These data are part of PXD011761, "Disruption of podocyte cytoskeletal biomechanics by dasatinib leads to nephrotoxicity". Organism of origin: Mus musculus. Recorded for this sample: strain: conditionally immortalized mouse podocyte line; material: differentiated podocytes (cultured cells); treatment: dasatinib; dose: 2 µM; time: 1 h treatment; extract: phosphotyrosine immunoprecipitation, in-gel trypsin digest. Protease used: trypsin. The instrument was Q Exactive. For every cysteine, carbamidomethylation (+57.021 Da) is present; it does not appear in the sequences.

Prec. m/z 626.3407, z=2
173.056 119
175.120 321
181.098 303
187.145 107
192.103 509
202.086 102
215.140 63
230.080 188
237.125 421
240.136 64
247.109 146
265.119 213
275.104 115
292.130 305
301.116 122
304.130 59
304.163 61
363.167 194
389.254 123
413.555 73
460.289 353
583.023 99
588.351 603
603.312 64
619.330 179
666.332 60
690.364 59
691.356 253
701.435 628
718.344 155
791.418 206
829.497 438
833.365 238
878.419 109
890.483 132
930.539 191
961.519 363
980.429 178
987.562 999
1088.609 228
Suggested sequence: YTGTQLQATIR
Chance of being right: 99%
Could also be: nothing close
Modifications: none | Calculated monoisotopic mass: 1250.6619 Da | Explained intensity: 54% | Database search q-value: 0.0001 | Protein: Tyrosine-protein phosphatase non-receptor type 13 (Ptpn13, Q64512) | Residues: 2159-2169 | Neutral mass: 1250.667 Da | Order not shown by the fragments: T9-I10
Fragment assignments: 175.120: y1, 389.254: y3, 460.289: y4, 588.351: y5, 701.435: y6, 829.497: y7, 930.539: y8, 987.562: y9, 1088.609: y10, 265.119: b2, 247.109: b2-H2O, 304.130: b3-H2O, 237.125: a2, 187.145: internal-TI-CO, 215.140: internal-TI